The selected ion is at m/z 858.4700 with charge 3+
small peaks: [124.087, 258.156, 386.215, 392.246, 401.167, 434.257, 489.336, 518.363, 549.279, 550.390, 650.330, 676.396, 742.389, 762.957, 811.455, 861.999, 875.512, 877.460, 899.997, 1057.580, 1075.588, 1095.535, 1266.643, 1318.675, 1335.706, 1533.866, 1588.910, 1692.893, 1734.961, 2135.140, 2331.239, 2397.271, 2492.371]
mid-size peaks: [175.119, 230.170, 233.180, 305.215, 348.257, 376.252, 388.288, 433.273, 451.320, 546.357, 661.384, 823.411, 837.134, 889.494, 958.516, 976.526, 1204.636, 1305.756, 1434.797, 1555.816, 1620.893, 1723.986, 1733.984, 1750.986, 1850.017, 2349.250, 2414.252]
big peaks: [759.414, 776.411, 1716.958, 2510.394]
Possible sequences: {"(tmtpro)-AGIDDISVENK(tmtpro)PLYQM(ox)R": "99%"}
Mods: a TMTpro tag on the N-terminus, a TMTpro tag on K11 and oxidation on M16
Intensity explained: 52%
Backbone bonds with an ion: 12 of 16
Observed mass: 2572.388 Da
Marked peaks: 175.119 is y1, 258.156 is y2-CH4SO, 305.215 is intact tag, 348.257 is a1, 376.252 is b1, 386.215 is y3-CH4SO, 401.167 is int GIDD, 433.273 is b2, 518.363 is a3, 546.357 is b3, 549.279 is y4-CH4SO, 661.384 is b4, 676.396 is int ENK(tmtpro), 759.414 is y6-CH4SO, 776.411 is b5, 823.411 is y6, 837.134 is prec-CH4SO(3+), 889.494 is b6, 958.516 is b7-H2O, 976.526 is b7, 1057.580 is b8-H2O, 1075.588 is b8, 1204.636 is b9, 1305.756 is y8-CH4SO, 1318.675 is b10, 1434.797 is y9-CH4SO, 1533.866 is y10-CH4SO, 1620.893 is y11-CH4SO, 1733.984 is y12-CH4SO, 1750.986 is b11

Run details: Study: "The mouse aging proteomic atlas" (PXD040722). The biological source of the sample is Mus musculus. Sample conditions: strain: C57BL/6J; genotype: wild type; mixed in run: ages 6, 15, 24 and 30 months. The peptides result from digestion with trypsin. Spectra were acquired on Orbitrap Fusion Lumos.